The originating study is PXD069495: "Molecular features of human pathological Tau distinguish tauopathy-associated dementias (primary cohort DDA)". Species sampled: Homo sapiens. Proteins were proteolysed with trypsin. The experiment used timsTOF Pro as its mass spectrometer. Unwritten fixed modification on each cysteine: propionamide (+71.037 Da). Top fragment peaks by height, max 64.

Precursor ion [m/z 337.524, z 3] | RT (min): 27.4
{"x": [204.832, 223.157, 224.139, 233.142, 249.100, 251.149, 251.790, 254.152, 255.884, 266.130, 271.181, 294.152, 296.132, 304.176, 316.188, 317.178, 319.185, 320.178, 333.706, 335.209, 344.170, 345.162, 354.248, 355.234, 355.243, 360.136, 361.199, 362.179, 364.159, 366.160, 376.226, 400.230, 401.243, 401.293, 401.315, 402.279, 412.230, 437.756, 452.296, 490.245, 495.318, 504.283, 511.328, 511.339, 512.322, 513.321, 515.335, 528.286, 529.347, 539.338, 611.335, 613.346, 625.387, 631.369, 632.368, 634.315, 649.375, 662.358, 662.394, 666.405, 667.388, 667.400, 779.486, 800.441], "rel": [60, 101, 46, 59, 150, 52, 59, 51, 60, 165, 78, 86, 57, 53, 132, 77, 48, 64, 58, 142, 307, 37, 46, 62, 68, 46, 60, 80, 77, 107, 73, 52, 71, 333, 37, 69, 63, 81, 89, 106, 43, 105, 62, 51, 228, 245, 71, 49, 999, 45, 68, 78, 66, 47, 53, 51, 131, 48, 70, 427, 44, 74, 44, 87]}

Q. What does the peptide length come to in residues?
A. It has 8 residues.

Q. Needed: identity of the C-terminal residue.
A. Arginine (R)

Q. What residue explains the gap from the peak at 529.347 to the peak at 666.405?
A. The separation is 137.058, consistent with histidine (H) at residue mass 137.059.

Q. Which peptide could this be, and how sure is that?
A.
1. CGLHQLLR | 0.98

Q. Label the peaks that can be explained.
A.
* 271.181 = y2-NH3
* 333.706 = y5++
* 345.162 = b3
* 355.234 = int(QLL)
* 362.179 = b6++
* 401.293 = y3
* 511.339 = y4-H2O
* 512.322 = y4-NH3
* 529.347 = y4
* 649.375 = y5-NH3
* 666.405 = y5
* 779.486 = y6

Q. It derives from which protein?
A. Complement C4-A (C4A, P0C0L4), residues 97 to 104 (shared; other genes: 1).